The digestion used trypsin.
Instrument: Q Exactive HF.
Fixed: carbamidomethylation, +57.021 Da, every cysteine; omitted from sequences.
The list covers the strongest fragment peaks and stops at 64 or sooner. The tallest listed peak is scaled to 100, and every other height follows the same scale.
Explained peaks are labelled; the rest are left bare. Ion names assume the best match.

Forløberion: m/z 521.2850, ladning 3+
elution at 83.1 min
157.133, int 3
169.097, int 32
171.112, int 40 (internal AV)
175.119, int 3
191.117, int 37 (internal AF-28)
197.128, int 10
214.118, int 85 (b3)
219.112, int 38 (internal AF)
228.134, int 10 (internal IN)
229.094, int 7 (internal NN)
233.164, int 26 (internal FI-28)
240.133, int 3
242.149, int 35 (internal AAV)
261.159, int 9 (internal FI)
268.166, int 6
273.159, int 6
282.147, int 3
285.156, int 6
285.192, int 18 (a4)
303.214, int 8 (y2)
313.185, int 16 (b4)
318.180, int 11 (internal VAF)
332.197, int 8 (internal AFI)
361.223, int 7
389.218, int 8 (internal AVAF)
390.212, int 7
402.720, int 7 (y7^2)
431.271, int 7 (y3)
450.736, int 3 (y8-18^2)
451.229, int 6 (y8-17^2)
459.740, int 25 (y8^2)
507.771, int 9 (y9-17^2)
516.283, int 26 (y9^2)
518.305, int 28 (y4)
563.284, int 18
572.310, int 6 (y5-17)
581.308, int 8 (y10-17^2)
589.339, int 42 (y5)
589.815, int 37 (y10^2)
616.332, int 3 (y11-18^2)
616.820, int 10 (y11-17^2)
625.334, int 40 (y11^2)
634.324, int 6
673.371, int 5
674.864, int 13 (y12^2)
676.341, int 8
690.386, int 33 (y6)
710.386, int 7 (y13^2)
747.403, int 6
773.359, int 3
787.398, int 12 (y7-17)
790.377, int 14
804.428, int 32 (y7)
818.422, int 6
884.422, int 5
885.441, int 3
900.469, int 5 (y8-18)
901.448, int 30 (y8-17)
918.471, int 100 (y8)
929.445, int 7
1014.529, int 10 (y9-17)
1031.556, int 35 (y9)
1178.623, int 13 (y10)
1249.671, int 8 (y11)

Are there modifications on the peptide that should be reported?
No reportable modification.

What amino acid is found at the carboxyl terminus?
That is lysine (K).

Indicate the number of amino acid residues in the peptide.
It has 15 residues.

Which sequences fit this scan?
AAAVAFINNTASQRK, probability 99%

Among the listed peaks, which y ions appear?
y2, y3, y4, y5, y6, y7, y8, y9, y10, y11, y12 and y13.

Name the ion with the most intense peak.
The annotation at m/z 918.471 is y8, which stands for the last 8 residues (NNTASQRK), charge 1+.